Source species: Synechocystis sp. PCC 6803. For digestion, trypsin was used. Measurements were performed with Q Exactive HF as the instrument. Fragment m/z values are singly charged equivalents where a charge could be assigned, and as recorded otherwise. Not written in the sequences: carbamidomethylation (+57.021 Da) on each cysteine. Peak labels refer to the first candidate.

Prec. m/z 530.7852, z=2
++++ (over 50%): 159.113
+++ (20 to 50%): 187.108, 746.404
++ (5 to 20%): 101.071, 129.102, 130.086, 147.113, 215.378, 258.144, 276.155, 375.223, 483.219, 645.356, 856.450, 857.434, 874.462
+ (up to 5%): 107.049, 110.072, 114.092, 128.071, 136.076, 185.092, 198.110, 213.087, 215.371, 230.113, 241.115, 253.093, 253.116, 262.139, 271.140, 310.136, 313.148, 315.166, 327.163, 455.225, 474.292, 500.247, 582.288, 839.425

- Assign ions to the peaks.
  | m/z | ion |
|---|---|
| 147.113 | y1 +K |
| 276.155 | y2 +E |
| 375.223 | y3 +V |
| 474.292 | y4 +V |
| 645.356 | y6 +GN |
| 746.404 | y7 +T |
| 874.462 | y8 +Q |
| 187.108 | b2 +SV |
| 315.166 | b3 +Q |
| 129.102 | y1-H2O |
| 130.086 | y1-NH3 |
| 258.144 | y2-H2O |
| 856.450 | y8-H2O |
| 857.434 | y8-NH3 |
| 455.225 | b5-H2O |
| 159.113 | a2 |
| 230.113 | internal QT |
| 271.140 | internal GNV |
| 101.071 | Imm-Q |

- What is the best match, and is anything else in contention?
  * SVQTGNVVEK, very strong

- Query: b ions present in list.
  b2 and b3.

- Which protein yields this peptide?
  Elongation factor P (efp, Q55119), residues 43 to 52.

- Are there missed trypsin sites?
  The peptide contains none.

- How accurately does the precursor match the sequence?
  The calculated m/z comes out at 530.7853, for an error of -0.2 ppm.